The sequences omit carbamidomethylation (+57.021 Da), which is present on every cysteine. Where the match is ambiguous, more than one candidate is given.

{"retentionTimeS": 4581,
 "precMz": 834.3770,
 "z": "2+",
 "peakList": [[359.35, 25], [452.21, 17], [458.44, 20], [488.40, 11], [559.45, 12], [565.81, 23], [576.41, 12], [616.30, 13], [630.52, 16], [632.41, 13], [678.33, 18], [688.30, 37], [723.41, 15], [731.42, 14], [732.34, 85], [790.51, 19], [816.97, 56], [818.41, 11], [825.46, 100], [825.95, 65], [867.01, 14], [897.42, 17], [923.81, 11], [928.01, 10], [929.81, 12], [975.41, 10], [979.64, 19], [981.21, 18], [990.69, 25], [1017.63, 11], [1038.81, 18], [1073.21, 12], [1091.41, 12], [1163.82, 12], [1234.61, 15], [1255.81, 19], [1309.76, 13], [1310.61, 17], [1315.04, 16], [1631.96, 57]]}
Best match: TSDMAGDGTTTATVLAR
Confidence: probable, 90%
Lower-ranked matches: nothing close
Theoretical neutral mass: 1666.7832 Da
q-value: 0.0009
Protein's organism: Desulfonema limicola
Peak identities:
m/z 359.35: y3
m/z 458.44: y4
m/z 488.40: b5-H2O
m/z 559.45: y5
m/z 630.52: y6
m/z 678.33: b7
m/z 731.42: y7 or y15-H2O(2+)
m/z 818.41: b9-H2O
m/z 825.46: precursor-H2O(2+)
m/z 990.69: y10
m/z 1309.76: b14

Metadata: The sample was prepared from Desulfonema limicola str. Jadebusen. Experimental condition: strain: Jadebusen; material: cells; extract: whole-cell urea/thiourea lysate, tryptic in-solution digest (shotgun). The protein sample was treated with trypsin for digestion. Acquisition instrument: Bruker Daltonics amaZon series. Expect fragment mass errors of up to 0.5 m/z.